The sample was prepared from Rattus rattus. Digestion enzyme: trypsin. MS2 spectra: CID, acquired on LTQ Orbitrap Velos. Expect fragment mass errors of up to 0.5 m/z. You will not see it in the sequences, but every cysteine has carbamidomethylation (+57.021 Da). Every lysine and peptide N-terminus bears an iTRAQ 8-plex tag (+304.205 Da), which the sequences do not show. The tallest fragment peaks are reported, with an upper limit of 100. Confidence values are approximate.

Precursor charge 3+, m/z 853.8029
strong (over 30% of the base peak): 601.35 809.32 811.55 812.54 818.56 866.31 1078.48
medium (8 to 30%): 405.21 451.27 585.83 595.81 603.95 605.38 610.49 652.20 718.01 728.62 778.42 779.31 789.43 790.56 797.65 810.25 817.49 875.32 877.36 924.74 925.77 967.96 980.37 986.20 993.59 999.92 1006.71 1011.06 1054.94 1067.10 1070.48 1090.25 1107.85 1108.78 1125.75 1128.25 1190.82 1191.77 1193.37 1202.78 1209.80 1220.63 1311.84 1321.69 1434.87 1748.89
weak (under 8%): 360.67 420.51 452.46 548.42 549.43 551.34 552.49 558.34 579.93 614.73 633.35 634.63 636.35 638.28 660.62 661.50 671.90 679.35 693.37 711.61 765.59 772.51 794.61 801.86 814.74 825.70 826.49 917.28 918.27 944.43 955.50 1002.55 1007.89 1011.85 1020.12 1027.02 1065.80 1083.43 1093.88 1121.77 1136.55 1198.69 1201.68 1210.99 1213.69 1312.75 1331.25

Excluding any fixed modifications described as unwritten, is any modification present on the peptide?
No, there is none to report.

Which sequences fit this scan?
SCLIVEDSLLNSLPLPVTER
Confidence in the match: 99%

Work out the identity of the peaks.
  405.21 y3
  601.35 y5
  718.01 b10(2+)
  778.42 b4
  779.31 b4 M+1
  809.32 b12-H2O(2+)
  811.55 y7
  812.54 y7 M+1
  818.56 b12(2+)
  866.31 b13-H2O(2+)
  875.32 b13(2+)
  877.36 b5
  924.74 y8
  980.37 b15(2+)
  993.59 y9-H2O
  1006.71 b6
  1007.89 b6 M+1
  1078.48 b17(2+)
  1121.77 b7
  1125.75 y10
  1193.37 b19(2+)
  1321.69 b9
  1434.87 b10
  1748.89 b13

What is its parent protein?
RCG37902 (Lrrc8b, A6K5Q4, Rattus norvegicus), residues 776 to 795.

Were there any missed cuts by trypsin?
Zero missed sites.